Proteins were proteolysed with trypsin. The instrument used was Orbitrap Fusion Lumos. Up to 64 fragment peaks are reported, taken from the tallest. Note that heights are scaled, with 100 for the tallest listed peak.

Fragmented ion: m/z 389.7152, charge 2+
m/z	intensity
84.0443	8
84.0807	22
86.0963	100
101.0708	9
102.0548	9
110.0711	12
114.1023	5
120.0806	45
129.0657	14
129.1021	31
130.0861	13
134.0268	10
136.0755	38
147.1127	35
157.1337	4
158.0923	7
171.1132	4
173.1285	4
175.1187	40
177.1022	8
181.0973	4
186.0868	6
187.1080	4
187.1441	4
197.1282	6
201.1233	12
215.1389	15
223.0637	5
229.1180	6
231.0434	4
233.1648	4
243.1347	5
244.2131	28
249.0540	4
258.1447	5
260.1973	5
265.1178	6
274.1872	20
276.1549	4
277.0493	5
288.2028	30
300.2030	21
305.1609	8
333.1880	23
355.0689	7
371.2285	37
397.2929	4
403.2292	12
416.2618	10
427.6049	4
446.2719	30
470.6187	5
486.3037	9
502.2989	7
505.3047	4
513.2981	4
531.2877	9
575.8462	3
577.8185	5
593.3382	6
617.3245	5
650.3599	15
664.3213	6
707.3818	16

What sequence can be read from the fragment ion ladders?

For precursor m/z 389.7152 and charge 2+: neutral mass 777.416 Da.

y ions: C-terminus first, starting mass water plus a proton (19.018):
y1 175.1187: +156.1009 = R
y3 333.1880: +158.0693 = possibly A + S, or G + T (order not shown)
y4 446.2719: +113.0839 = L/I
y5 593.3382: +147.0663 = F
y6 650.3599: +57.0217 = G
y7 707.3818: +57.0219 = G
Step from the last y ion to MH+: 71.04 = A

b series from the N-terminal end, starting value H+ (1.007):
b 129.0657: +128.0584 = possibly Q, or A + G (order not shown)
b 186.0868: +57.0211 = G

From these steps alone: AGGFL[158.0693]R. Mass does not tell L from I, so L stands for either.

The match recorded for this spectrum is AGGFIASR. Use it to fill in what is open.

158.0693 Da is AS, whose residues add up to 158.069.
The peptide's calculated mass is 777.413 Da.

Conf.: 99%
Labelled peaks: L/I immonium (86.0963), a2 (101.0708), F immonium (120.0806), b2 (129.0657), a3 (158.0923), y1 (175.1187), b3 (186.0868), y3 (333.1880), y4 (446.2719), y5 (593.3382), y6 (650.3599), y7 (707.3818)